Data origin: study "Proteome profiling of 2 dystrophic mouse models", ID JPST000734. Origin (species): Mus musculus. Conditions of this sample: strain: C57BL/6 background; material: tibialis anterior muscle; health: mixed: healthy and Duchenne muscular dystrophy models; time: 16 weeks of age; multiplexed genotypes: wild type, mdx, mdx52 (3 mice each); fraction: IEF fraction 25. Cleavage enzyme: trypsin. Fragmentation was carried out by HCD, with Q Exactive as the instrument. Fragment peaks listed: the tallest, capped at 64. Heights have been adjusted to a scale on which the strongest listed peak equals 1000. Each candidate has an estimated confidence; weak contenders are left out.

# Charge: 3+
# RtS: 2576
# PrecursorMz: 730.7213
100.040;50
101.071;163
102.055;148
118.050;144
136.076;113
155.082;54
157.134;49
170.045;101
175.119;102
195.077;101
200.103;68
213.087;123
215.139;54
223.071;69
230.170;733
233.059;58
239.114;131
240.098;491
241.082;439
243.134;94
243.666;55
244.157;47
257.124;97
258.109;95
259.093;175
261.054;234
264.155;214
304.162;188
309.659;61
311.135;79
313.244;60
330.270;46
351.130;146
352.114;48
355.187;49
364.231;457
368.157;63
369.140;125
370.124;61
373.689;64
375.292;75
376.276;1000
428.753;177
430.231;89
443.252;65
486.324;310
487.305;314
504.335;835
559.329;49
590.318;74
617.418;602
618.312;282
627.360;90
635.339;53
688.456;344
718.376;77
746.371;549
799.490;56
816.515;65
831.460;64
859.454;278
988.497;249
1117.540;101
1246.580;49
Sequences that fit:
#1 [TMT6plex]-C[Carbamidomethyl]K[Succinyl]QLEEEQQALQK[TMT6plex] 90%
Chemical formula: C87[13C]8H158N22[15N]2O32S; Error: +0.8 ppm; Explained intensity: 70%; Bond coverage: 11 of 12; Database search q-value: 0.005; Species: Mus musculus; Measured neutral mass: 2189.142 Da; Order not fixed by the main ion series: C1-K2
Interpreted peaks: 376.276 y1; 504.335 y2; 617.418 y3; 688.456 y4; 816.515 y5; 618.312 b2; 309.659 b2^2; 746.371 b3; 373.689 b3^2; 859.454 b4; 430.231 b4^2; 988.497 b5; 1117.540 b6; 1246.580 b7; 486.324 y2-H2O; 487.305 y2-NH3; 244.157 y2-NH3^2; 799.490 y5-NH3; 590.318 a2; 718.376 a3; 831.460 a4; 200.103 internal QA; 215.139 internal LE-CO; 240.098 internal EQ-H2O; 241.082 internal EE-H2O; 243.134 internal LE; 257.124 internal QQ; 258.109 internal EQ; 259.093 internal EE; 101.071 Q immonium; 102.055 E immonium; 230.170 intact tag